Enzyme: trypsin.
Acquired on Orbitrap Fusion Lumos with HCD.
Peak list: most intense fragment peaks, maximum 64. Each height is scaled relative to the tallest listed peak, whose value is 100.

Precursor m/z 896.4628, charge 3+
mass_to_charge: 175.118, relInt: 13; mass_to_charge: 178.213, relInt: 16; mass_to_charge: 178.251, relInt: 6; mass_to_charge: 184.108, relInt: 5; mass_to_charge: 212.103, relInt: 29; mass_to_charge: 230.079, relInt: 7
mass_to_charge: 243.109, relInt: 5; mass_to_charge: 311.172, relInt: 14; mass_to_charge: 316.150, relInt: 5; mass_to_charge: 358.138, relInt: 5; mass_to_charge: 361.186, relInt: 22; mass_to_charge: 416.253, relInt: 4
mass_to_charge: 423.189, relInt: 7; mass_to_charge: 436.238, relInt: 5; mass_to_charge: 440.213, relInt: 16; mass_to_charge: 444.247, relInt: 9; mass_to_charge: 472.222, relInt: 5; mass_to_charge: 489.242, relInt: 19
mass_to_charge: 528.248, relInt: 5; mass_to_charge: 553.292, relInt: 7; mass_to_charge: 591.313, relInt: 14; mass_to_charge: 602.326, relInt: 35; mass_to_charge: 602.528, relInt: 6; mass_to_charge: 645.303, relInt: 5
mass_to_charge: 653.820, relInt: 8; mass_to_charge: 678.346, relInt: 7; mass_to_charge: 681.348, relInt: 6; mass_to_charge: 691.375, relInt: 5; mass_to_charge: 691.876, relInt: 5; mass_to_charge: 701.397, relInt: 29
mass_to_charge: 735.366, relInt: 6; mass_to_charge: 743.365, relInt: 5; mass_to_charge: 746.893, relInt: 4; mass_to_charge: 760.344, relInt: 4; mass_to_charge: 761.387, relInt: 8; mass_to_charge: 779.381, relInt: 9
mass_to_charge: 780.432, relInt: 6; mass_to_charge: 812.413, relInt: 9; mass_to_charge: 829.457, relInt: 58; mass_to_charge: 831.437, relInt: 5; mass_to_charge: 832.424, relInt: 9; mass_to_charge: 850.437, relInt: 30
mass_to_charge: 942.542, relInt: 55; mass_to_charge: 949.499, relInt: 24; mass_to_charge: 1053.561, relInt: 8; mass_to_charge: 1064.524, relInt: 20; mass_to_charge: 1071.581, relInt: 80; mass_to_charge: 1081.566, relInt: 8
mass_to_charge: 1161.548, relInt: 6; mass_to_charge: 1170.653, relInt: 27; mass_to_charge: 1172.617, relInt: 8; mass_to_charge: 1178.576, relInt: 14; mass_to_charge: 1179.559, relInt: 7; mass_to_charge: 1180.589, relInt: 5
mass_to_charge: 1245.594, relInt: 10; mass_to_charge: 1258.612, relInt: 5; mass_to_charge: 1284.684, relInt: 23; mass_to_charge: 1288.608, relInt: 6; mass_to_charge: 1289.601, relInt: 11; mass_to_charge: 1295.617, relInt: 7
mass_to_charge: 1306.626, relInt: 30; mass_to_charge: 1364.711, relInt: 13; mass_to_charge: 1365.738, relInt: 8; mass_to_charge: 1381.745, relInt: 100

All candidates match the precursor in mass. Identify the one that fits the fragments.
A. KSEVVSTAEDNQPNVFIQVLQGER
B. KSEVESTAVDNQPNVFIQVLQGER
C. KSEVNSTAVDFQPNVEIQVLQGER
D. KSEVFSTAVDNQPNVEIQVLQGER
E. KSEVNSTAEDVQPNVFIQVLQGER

Choose D, KSEVFSTAVDNQPNVEIQVLQGER.

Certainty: 99%
Marked peaks: 175.118 y(1), 184.108 int. PN-CO, 212.103 int. PN, 230.079 int. DN, 243.109 int. NQ, 311.172 int. PNV, 316.150 int. SEV, 358.138 int. DNQ, 361.186 y(3), 416.253 a(4), 440.213 int. PNVE, 444.247 b(4), 472.222 y(4)-NH3, 489.242 y(4), 591.313 b(5), 602.326 y(5), 645.303 b(12)-NH3 2+, 653.820 b(12) 2+, 678.346 b(6), 691.375 y(12) 2+, 691.876 y(12) 2+ isotope, 701.397 y(6), 746.893 y(13)-NH3 2+, 761.387 b(7)-H2O, 779.381 b(7), 812.413 y(14) 2+, 829.457 y(7), 832.424 b(8)-H2O, 850.437 b(8), 942.542 y(8), 949.499 b(9), 1053.561 y(9)-H2O, 1064.524 b(10), 1071.581 y(9), 1161.548 b(11)-NH3, 1170.653 y(10), 1178.576 b(11), 1284.684 y(11), 1288.608 b(12)-H2O, 1289.601 b(12)-NH3, 1306.626 b(12), 1364.711 y(12)-NH3, 1381.745 y(12)